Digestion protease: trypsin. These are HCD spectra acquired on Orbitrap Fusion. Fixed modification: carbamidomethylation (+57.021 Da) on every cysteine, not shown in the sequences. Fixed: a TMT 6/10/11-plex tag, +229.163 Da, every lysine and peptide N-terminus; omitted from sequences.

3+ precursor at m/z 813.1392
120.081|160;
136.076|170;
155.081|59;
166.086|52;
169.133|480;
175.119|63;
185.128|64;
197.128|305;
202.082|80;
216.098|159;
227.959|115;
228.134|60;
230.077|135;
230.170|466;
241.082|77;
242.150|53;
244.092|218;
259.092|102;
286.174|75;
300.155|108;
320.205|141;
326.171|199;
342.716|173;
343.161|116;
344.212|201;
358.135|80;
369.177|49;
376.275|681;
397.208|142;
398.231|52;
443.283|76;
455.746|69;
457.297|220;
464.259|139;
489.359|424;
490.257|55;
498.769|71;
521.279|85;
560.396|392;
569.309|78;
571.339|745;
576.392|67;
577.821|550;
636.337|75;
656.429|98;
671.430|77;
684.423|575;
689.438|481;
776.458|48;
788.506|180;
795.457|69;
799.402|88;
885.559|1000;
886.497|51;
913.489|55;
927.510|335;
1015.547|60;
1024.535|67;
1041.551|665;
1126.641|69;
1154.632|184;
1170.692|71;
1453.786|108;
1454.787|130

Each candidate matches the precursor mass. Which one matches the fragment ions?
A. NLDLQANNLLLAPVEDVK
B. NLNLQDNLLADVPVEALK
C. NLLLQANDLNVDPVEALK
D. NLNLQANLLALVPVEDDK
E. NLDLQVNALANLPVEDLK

Option B, NLNLQDNLLADVPVEALK.

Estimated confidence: near certain
Marked peaks: 376.275 [y1], 489.359 [y2], 560.396 [y3], 689.438 [y4], 788.506 [y5], 885.559 [y6], 443.283 [y6^2+], 1170.692 [y9], 344.212 [b1], 457.297 [b2], 571.339 [b3], 684.423 [b4], 927.510 [b6], 1041.551 [b7], 1154.632 [b8], 1453.786 [b11], 671.430 [y4-H2O], 795.457 [b5-NH3], 656.429 [a4], 1126.641 [a8], 169.133 [internal-VP-CO], 185.128 [internal-LA], 197.128 [internal-VP], 202.082 [internal-DN-CO], 216.098 [internal-QD-CO], 228.134 [internal-LN], 230.077 [internal-DN], 242.150 [internal-LQ], 244.092 [internal-QD], 300.155 [internal-LAD], 326.171 [internal-PVE], 343.161 [internal-DNL], 358.135 [internal-QDN], 397.208 [internal-PVEA], 230.170 [whole tag], 1454.787 [b11 13C]